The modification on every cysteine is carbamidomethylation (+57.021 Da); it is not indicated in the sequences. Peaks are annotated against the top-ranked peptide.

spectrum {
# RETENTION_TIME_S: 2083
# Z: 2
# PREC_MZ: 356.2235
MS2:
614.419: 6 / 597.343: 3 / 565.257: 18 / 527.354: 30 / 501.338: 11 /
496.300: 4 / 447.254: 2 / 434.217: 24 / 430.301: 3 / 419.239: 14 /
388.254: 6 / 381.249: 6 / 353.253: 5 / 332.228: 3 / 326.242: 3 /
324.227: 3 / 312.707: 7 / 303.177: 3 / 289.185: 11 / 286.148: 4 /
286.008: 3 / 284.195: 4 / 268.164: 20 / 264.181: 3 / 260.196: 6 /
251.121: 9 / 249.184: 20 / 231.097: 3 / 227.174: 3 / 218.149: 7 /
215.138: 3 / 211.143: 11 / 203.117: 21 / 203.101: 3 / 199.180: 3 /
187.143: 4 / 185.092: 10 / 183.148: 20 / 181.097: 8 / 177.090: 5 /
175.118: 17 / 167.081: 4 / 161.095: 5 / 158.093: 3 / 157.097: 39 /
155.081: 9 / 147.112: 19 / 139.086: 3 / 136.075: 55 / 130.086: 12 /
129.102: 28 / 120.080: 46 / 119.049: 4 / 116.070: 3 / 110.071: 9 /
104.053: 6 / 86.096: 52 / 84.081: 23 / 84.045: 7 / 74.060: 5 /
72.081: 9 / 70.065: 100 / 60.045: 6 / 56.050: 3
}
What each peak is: 147.11 y1 +K; 260.20 y2 +L; 430.30 y4 +GL; 527.35 y5 +P; 264.18 y5(2+); 312.71 y6(2+) +P; 185.09 b2 +SP; 129.10 y1-H2O; 130.09 y1-NH3; 167.08 b2-H2O; 60.05 a1; 157.10 a2; 268.16 int PGL; 284.20 int GLL; 381.25 int PGLL; 70.07 imm P; 84.08 imm K-NH3; 86.10 imm L/I
ID: SPPGLLK (95%)
PTMs: none
Chemical formula: C33H58N8O9
Explained intensity: 47%
Backbone bonds with an ion: 5 of 6
Organism: Mytilus edulis
Observed mass: 710.432 Da
Residues the ladder does not order: G4-L5

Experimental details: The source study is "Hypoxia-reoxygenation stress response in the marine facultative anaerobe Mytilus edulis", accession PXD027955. Taxon: Mytilus edulis. Sample details: material: digestive gland mitochondria; extract: phosphoprotein enrichment; treatment: hypoxia-reoxygenation (10 min anoxia, 15 min reoxygenation). The enzyme used for digestion was trypsin. The spectra were recorded on Q Exactive.